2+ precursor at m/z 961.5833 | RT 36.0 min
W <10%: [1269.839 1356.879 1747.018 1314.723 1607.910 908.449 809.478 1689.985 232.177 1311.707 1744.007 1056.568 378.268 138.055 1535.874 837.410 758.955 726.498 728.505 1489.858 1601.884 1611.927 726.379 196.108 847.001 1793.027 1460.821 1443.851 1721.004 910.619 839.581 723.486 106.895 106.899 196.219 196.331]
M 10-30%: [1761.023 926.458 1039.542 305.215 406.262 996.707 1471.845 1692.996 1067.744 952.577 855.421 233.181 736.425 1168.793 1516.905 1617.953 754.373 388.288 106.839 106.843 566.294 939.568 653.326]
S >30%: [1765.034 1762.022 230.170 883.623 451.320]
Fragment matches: 451.32 y1+ +K(tmtpro); 883.62 y2+ +K(tmtpro); 996.71 y3+ +L; 1067.74 y4+ +A; 1168.79 y5+ +T; 1269.84 y6+ +T; 1356.88 y7+ +S; 1516.91 y8+ +C(cam); 758.96 y8++; 406.26 b1+ +(tmtpro)-T; 566.29 b2+ +C(cam); 653.33 b3+ +S; 754.37 b4+ +T; 855.42 b5+ +T; 926.46 b6+ +A; 1039.54 b7+ +L; 1471.85 b8+ +K(tmtpro); 736.43 b8++; 837.41 b5-H2O+; 908.45 b6-H2O+; 378.27 a1+; 726.38 a4+; 1443.85 a8+; 952.58 parent-H2O++; 305.22 tag ion
Possible identities:
1. (tmtpro)-TC(cam)STTALK(tmtpro)K(tmtpro) | very strong, 99%
Mods: a TMTpro tag on the N-terminus, carbamidomethylation on C2, a TMTpro tag on K8 and a TMTpro tag on K9
Formula: C65[13C]21H151N15[15N]6O24S
Calculated monoisotopic mass: 1921.1488 Da
Share of listed intensity explained: 46%
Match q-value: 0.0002
Measured neutral mass: 1921.152 Da
Stretches of unproven order: none

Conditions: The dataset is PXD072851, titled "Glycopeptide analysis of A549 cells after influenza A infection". Conditions of this sample: organism: Homo sapiens; influenza A virus; strain: A549; material: cells; fraction: F13. Enzyme: trypsin. Dissociation method: HCD.